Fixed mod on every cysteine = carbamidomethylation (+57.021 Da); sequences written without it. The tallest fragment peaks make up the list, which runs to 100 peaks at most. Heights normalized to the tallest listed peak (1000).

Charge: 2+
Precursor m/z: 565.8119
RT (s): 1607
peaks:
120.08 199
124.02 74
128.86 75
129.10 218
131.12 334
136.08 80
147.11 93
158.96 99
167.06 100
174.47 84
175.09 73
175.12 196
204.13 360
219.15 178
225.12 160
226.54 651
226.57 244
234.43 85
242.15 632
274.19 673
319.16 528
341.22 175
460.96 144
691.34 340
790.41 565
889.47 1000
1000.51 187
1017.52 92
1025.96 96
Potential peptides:
1) IQVVSNTDVR: confident, 99%
Modified residues: none | Formula: C47H83N15O17 | Calculated mass: 1129.6091 Da | Backbone bonds with an ion: 6 of 9 | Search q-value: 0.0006 | Neutral mass: 1129.609 Da | Stretches of unproven order: S5-D8
Assigned peaks: 175.12 (y_1) | 225.12 (b_2-NH3) | 242.15 (b_2) | 274.19 (y_2) | 341.22 (b_3) | 691.34 (y_6) | 790.41 (y_7) | 889.47 (y_8) | 1000.51 (y_9-NH3) | 1017.52 (y_9)

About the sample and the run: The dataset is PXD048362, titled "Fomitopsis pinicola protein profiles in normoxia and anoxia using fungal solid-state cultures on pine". The sample material stems from Fomitopsis pinicola. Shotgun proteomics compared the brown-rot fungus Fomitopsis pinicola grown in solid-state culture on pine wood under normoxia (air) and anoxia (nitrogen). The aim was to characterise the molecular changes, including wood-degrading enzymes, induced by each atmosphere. Proteins were cut into peptides with trypsin. Data were collected on Orbitrap Exploris 480.